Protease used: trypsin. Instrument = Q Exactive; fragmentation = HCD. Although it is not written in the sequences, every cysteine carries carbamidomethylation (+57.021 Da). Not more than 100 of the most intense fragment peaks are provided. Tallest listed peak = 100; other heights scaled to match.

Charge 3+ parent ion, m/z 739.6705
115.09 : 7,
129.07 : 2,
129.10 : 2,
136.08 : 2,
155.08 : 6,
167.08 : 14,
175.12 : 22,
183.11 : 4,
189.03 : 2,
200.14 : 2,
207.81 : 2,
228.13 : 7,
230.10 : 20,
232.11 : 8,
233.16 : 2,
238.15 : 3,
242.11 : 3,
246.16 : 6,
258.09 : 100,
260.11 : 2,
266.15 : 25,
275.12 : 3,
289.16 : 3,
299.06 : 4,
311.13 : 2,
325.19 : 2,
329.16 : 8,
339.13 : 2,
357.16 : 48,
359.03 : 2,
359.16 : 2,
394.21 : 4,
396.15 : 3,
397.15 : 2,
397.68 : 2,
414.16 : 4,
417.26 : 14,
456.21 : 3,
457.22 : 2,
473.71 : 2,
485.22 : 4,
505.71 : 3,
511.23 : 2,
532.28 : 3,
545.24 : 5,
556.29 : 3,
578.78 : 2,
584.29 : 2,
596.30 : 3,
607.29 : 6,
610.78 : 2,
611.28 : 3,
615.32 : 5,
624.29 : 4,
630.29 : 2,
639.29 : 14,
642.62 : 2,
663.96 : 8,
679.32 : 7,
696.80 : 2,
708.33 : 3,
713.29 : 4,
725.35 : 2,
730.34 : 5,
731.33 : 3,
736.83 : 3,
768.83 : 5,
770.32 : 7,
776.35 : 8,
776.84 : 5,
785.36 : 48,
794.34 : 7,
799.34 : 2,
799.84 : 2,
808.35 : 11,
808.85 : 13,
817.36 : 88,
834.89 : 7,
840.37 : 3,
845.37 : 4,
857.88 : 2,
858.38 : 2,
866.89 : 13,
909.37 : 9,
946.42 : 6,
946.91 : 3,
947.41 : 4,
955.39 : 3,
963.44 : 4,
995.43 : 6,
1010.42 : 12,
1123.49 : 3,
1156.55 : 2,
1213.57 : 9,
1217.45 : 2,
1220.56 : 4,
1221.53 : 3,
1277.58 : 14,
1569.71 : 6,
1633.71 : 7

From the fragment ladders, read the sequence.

For precursor m/z 739.6705 and charge 3+: neutral mass 2215.990 Da.

y series from the C-terminal end, starting value H2O + H+ (19.018):
y1 175.12: +156.10 = R
y2 289.16: +114.04 = N
y3 417.26: +128.10 = K
y4 532.28: +115.02 = D
y5 679.32: +147.04 = M(+15.99)
y6 794.34: +115.02 = D
y7 909.37: +115.03 = D
y8 1010.42: +101.05 = T
y9 1123.49: +113.07 = L/I
y10 1220.56: +97.07 = P
y11 1277.58: +57.02 = G
y ion 1633.71: +356.13 = an unassigned stretch
Between the last y ion and the whole peptide (MH+): 583.29 = an unassigned stretch

In the b series, reading runs from the N-terminus and begins at a proton (1.007):
b ion 129.07: +128.06 = maybe Q, or A + G; order not shown
b ion 228.13: +99.06 = V
b ion 325.19: +97.06 = P
b ion 485.22: +160.03 = C(+57.02)
b ion 584.29: +99.07 = V

Result: <128.06>VPCV<356.13>GPLTDDM[+15.9949]DKNR, incomplete where a mass is shown. L stands for leucine or isoleucine, which have the same mass.

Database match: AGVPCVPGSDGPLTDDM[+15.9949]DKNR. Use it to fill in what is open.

- AG: calculated 128.059, observed 128.06
- PGSD: calculated 356.133, observed 356.13
The peptide's calculated mass is 2215.984 Da.

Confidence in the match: 99%
Labelled peaks: 175.12 = y1; 289.16 = y2; 417.26 = y3; 532.28 = y4; 679.32 = y5; 794.34 = y6; 397.68 = y6(2+); 909.37 = y7; 1010.42 = y8; 505.71 = y8(2+); 1123.49 = y9; 1220.56 = y10; 610.78 = y10(2+); 1277.58 = y11; 639.29 = y11(2+); 696.80 = y12(2+); 768.83 = y14(2+); 1633.71 = y15; 817.36 = y15(2+); 866.89 = y16(2+); 946.91 = y17(2+); 995.43 = y18(2+); 663.96 = y18(3+); 129.07 = b2; 228.13 = b3; 325.19 = b4; 485.22 = b5; 584.29 = b6; 615.32 = y5-CH4SO; 730.34 = y6-CH4SO; 845.37 = y7-CH4SO; 946.42 = y8-CH4SO; 473.71 = y8-CH4SO(2+); 1156.55 = y10-CH4SO; 1213.57 = y11-CH4SO; 607.29 = y11-CH4SO(2+); 630.29 = y11-H2O(2+); 736.83 = y14-CH4SO(2+); 1569.71 = y15-CH4SO; 785.36 = y15-CH4SO(2+); 808.35 = y15-H2O(2+); 808.85 = y15-NH3(2+); 834.89 = y16-CH4SO(2+); 857.88 = y16-H2O(2+); 858.38 = y16-NH3(2+); 963.44 = y18-CH4SO(2+); 200.14 = a3; 457.22 = a5; 556.29 = a6; 242.11 = internal PGS; 357.16 = internal VPC; 414.16 = internal PGSDG; 611.28 = y10(2+) isotope; 947.41 = y17(2+) isotope